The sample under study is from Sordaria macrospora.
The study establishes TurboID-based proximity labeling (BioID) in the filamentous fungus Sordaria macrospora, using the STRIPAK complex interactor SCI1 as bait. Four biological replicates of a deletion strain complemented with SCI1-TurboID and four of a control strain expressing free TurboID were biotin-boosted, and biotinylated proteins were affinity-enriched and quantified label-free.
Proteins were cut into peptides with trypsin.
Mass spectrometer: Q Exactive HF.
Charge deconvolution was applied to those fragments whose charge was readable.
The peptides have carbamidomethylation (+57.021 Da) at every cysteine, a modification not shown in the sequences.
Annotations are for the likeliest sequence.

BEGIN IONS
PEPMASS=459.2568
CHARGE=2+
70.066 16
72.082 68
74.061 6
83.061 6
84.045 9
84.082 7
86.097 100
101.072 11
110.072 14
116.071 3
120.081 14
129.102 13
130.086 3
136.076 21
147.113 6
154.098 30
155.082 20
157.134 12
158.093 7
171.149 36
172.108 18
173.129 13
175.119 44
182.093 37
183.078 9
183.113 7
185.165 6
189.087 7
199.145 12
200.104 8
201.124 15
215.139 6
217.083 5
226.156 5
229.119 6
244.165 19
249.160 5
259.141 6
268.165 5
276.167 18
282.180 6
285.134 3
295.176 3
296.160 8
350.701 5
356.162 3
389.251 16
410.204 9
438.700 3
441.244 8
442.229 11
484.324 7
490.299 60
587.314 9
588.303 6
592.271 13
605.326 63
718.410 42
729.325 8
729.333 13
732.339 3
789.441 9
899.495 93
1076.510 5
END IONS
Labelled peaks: 175.119 (y1); 276.167 (y2); 389.251 (y3); 490.299 (y4); 605.326 (y5); 718.410 (y6); 789.441 (y7); 200.104 (b2); 158.093 (y1-17); 259.141 (y2-17); 587.314 (y5-18); 588.303 (y5-17); 350.701 (y6-18(2+)); 182.093 (b2-18); 183.078 (b2-17); 295.176 (b3-18); 296.160 (b3-17); 410.204 (b4-18); 101.072 (a1); 172.108 (a2); 189.087 (int(DT-28)); 201.124 (int(LD-28)); 215.139 (int(TL)); 217.083 (int(DT)); 229.119 (int(LD)); 74.061 (imm(T)); 84.045 (imm(Q-17)); 86.097 (imm(L/I))
Top candidate: QALDTLTR
Confidence: 0.99
Modifications: none
Calculated monoisotopic mass: 916.4978 Da
Intensity explained: 51%
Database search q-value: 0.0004
Neutral mass: 916.499 Da